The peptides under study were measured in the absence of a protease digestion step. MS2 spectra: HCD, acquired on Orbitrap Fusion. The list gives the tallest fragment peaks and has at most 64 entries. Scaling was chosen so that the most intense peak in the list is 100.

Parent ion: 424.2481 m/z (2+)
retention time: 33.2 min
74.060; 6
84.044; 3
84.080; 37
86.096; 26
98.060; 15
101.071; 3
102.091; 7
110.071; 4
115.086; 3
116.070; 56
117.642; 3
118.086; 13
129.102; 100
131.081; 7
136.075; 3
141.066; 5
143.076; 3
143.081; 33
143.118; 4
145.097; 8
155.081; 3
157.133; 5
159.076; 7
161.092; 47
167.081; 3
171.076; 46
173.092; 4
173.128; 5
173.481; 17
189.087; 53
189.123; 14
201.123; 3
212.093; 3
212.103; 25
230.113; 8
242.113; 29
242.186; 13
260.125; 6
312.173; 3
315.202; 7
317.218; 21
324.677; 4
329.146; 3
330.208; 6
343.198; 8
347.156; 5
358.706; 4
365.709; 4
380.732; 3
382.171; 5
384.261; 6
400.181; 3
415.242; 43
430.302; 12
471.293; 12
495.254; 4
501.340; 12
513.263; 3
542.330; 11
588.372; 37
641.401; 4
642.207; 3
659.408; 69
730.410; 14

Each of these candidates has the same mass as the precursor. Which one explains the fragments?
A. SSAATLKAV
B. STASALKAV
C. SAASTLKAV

B

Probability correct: 99%
Interpreted peaks: 74.06 T immonium, 84.08 K-NH3 immonium, 86.10 L/I immonium, 118.09 y1, 131.08 AS-CO internal, 141.07 AS-H2O internal, 145.10 TA-CO internal, 155.08 TA-H2O internal, 159.08 AS internal, 161.09 a2, 171.08 b2-H2O, 173.09 TA internal, 189.09 b2, 189.12 y2, 212.10 ASA-H2O internal, 230.11 ASA internal, 242.11 b3-H2O, 242.19 LK internal, 260.13 b3, 317.22 y3, 329.15 b4-H2O, 330.21 y7^2, 343.20 ASAL internal, 347.16 b4, 365.71 b8^2, 380.73 y8^2, 384.26 ALKA internal, 400.18 b5-H2O, 415.24 p-H2O^2, 430.30 y4, 501.34 y5, 513.26 b6-H2O, 588.37 y6, 641.40 y7-H2O, 659.41 y7, 730.41 b8